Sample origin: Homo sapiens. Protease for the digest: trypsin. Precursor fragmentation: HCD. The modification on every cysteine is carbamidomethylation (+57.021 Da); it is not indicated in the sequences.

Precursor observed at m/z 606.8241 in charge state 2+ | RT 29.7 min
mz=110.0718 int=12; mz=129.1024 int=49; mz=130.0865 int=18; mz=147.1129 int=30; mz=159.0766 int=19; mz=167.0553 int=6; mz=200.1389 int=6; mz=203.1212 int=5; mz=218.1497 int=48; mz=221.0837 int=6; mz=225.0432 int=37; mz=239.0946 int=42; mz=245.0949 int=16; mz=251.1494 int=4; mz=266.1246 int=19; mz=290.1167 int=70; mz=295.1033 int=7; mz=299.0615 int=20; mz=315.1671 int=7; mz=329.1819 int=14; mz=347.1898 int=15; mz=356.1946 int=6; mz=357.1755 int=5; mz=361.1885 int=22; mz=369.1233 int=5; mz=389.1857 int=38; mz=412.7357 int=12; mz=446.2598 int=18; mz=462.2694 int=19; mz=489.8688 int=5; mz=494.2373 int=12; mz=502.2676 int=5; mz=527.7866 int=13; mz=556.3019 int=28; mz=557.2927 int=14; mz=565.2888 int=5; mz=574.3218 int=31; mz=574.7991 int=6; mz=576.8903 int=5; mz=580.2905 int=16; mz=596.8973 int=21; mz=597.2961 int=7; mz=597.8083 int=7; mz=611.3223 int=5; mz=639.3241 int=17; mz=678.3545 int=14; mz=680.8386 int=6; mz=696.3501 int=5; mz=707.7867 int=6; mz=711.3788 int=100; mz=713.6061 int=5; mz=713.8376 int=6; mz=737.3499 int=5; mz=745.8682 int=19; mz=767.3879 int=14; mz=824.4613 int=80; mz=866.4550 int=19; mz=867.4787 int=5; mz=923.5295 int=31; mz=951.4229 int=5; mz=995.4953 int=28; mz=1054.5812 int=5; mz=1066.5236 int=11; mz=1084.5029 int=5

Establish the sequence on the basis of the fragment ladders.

Precursor m/z 606.8241 at 2+ works out to 1211.634 Da neutral mass.

y series, C-terminal residue first, counted from water plus a proton (19.018):
y1 147.1129: +128.0951 = K
y2 218.1497: +71.0368 = A
y3 347.1898: +129.0401 = E
y4 446.2598: +99.0700 = V
y5 574.3218: +128.0620 = Q
y6 711.3788: +137.0570 = H
y7 824.4613: +113.0825 = L/I
y8 923.5295: +99.0682 = V
y9 1054.5812: +131.0517 = M
Intact peptide (MH+) less the final y ion: 158.06 = a mass that would fit A + S, or G + T

b ladder, starting at 1.007 for a proton, read from the N-terminus:
b2 159.0766: +158.0693 = a mass that would fit A + S, or G + T
b3 290.1167: +131.0401 = M
b4 389.1857: +99.0690 = V
b5 502.2676: +113.0819 = L/I
b6 639.3241: +137.0565 = H
b7 767.3879: +128.0638 = Q
b8 866.4550: +99.0671 = V
b9 995.4953: +129.0403 = E
b10 1066.5236: +71.0283 = A
Subtract the last b ion from the whole peptide (MH+, less water): 128.11 = K

That gives {158.0693}MVLHQVEAK; these steps do not settle the rest. L stands for leucine or isoleucine, which have the same mass.

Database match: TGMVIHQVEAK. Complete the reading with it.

158.0693 = TG (calculated 158.069)
The whole peptide comes to 1211.633 Da, against 1211.634 measured.

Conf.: near certain, 99%
Labelled peaks: imm H = 110.0718, y1-H2O = 129.1024, y1-NH3 = 130.0865, y1 = 147.1129, b2 = 159.0766, y2-H2O = 200.1389, y2 = 218.1497, internal IH = 251.1494, internal HQ = 266.1246, b3 = 290.1167, y3-H2O = 329.1819, y3 = 347.1898, y6 2+ = 356.1946, internal QVE = 357.1755, a4 = 361.1885, b4 = 389.1857, y7 2+ = 412.7357, y4 = 446.2598, y8 2+ = 462.2694, internal HQVE = 494.2373, b5 = 502.2676, y9 2+ = 527.7866, y10 2+ = 556.3019, y5-NH3 = 557.2927, y5 = 574.3218, b6 = 639.3241, y6 = 711.3788, b7 = 767.3879, y7 = 824.4613, b8 = 866.4550, y8 = 923.5295, b9 = 995.4953, y9 = 1054.5812, b10 = 1066.5236